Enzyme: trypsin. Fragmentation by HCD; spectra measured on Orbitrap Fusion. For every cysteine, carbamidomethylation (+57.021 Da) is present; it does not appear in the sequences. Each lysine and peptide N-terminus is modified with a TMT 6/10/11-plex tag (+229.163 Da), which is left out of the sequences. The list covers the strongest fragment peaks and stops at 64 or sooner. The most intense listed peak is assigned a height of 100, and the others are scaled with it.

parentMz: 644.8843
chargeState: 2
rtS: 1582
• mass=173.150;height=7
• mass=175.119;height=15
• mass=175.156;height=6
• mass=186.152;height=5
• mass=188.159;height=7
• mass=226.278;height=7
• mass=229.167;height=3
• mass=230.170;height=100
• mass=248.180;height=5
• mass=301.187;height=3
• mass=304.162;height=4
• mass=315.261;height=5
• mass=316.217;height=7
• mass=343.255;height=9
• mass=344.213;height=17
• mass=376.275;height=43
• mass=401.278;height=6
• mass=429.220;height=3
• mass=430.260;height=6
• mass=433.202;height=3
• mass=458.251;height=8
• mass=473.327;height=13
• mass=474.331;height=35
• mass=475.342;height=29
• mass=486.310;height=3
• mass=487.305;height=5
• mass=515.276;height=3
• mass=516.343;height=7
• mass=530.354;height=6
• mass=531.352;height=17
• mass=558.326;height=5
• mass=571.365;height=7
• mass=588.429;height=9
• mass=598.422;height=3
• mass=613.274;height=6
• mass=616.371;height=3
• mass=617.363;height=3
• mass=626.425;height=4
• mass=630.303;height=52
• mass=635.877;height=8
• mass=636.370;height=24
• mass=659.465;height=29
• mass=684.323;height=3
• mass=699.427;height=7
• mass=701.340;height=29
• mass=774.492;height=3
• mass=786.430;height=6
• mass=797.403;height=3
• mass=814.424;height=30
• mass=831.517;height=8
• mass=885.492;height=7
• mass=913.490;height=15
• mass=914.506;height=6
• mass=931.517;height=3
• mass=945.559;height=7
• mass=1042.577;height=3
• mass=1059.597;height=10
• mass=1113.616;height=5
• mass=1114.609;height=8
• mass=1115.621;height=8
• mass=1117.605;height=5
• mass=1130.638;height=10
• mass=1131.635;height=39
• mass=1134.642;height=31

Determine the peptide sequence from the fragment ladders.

The 2+ precursor ion, m/z 644.8843, has neutral mass 1287.754 Da.

y ions read from the C-terminal end; the starting point is water plus a proton (19.018):
y1 376.275: +357.257 = K(+229.16)
y2 475.342: +99.067 = V
y3 588.429: +113.087 = L/I
y4 659.465: +71.036 = A
y5 774.492: +115.027 = D
y6 831.517: +57.025 = G
y7 945.559: +114.042 = N
Mass difference, last y ion to MH+: 343.20 = N with the terminal +229.16

b fragments, read from the N-terminus, starting with one proton (1.007):
b1 344.213: +343.206 = N with the terminal +229.16
b2 458.251: +114.038 = N
b3 515.276: +57.025 = G
b4 630.303: +115.027 = D
b5 701.340: +71.037 = A
b6 814.424: +113.084 = L/I
b7 913.490: +99.066 = V
From the end of the b ladder to the whole peptide (MH+, less water): 357.26 = K(+229.16)

The peptide assignment is NNGDAIVK, for which the calculated mass is 1287.755 Da. The steps do not tell L from I, so the letters chosen there are not shown by the ladders.

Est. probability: 99%
Peaks accounted for:
whole tag	230.170
a1	316.217
b1	344.213
y1	376.275
a2	430.260
b2	458.251
y2	475.342
b3	515.276
y3	588.429
b4-NH3	613.274
b4	630.303
prec-H2O^2	635.877
prec-NH3^2	636.370
y4	659.465
b5	701.340
y5	774.492
a6	786.430
b6-NH3	797.403
b6	814.424
y6	831.517
a7	885.492
b7	913.490
y7	945.559